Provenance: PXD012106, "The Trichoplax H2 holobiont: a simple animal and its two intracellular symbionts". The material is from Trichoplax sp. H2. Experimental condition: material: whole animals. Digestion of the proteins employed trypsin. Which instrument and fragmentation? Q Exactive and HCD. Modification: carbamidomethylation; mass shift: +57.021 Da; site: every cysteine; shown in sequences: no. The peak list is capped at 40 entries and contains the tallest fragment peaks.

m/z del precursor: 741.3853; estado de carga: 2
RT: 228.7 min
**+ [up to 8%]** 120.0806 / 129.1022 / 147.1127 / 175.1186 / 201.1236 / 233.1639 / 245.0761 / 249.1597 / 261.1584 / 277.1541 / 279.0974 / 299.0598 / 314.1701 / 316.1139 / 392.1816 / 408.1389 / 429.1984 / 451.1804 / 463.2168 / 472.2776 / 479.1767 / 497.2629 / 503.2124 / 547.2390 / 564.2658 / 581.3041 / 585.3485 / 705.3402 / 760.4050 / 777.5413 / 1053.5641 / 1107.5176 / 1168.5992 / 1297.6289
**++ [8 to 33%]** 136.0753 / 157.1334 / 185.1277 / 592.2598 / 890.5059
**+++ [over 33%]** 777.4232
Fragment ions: 120.0806 is F immonium | 136.0753 is Y immonium | 157.1334 is a2 | 175.1186 is y1 | 185.1277 is b2 | 245.0761 is int. ED | 249.1597 is int. YI-CO | 277.1541 is int. YI | 279.0974 is int. DY | 314.1701 is b3 | 316.1139 is int. AED | 392.1816 is int. DYI | 408.1389 is int. EDY | 429.1984 is b4 | 479.1767 is int. AEDY | 564.2658 is a5 | 581.3041 is y5 | 592.2598 is b5 | 705.3402 is b6 | 760.4050 is y7-NH3 | 777.4232 is y7 | 890.5059 is y8 | 1053.5641 is y9 | 1168.5992 is y10 | 1297.6289 is y11
Likeliest peptide: IAEDYIPVSATFR (99%)
Modifications: none; Formula: C68H104N16O21; Theoretical neutral mass: 1480.7562 Da; Intensity explained: 85%; Protein match: Uncharacterized protein (TRIADDRAFT_62006, B3SCK6); Location: 689-701; Neutral mass: 1480.756 Da